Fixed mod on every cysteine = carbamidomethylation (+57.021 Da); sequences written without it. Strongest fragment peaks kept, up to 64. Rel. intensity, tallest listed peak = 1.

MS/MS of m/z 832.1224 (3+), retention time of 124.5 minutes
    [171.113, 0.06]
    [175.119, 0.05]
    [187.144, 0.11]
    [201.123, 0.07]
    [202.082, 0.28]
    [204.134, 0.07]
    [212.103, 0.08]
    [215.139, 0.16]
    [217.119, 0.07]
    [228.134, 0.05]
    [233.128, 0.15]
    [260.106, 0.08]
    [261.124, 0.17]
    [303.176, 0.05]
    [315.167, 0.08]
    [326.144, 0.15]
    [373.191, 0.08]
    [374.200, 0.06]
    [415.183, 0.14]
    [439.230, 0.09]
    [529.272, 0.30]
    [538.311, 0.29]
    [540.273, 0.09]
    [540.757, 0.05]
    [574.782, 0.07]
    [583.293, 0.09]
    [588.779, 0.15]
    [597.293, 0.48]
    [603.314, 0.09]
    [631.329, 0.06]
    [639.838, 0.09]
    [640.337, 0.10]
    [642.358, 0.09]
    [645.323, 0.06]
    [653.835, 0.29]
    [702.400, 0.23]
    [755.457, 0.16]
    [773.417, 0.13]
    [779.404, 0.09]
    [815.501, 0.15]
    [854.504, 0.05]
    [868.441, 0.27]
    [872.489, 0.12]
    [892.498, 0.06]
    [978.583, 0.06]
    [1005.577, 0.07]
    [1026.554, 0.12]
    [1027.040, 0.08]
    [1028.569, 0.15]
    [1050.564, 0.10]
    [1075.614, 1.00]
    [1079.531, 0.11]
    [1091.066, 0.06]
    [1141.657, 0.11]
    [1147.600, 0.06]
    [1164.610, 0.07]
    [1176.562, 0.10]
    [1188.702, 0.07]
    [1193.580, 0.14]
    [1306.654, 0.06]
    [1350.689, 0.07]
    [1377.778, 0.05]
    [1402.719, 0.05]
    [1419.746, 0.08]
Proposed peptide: IGEDPKDIPNNLLPYITQVAVGK (confidence 0.90)
Modifications: none
Molecular formula: C113H184N28O35
Precursor error: -1.0 ppm
Matched intensity: 58%
Organism: Nematostella vectensis
Ions assigned: 171.113 b2, 187.144 internal-IT-CO, 204.134 y2, 212.103 internal-PN, 215.139 internal-IT, 228.134 internal-NL, 233.128 internal-PY-CO, 261.124 internal-PY, 326.144 internal-PNN, 415.183 b4, 439.230 internal-IPNN, 538.311 y10^2, 540.273 b10^2, 588.779 b11-NH3^2, 597.293 b11^2, 603.314 internal-PYITQ, 645.323 b12-NH3^2, 653.835 b12^2, 815.501 y8, 868.441 b8, 1075.614 y10, 1079.531 b10, 1176.562 b11-NH3, 1188.702 y11, 1193.580 b11, 1306.654 b12, 1402.719 b13-NH3, 1419.746 b13

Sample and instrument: The origin of the sample is Nematostella vectensis. Digestion protease: trypsin. Spectra were acquired by HCD fragmentation; the instrument was Q Exactive.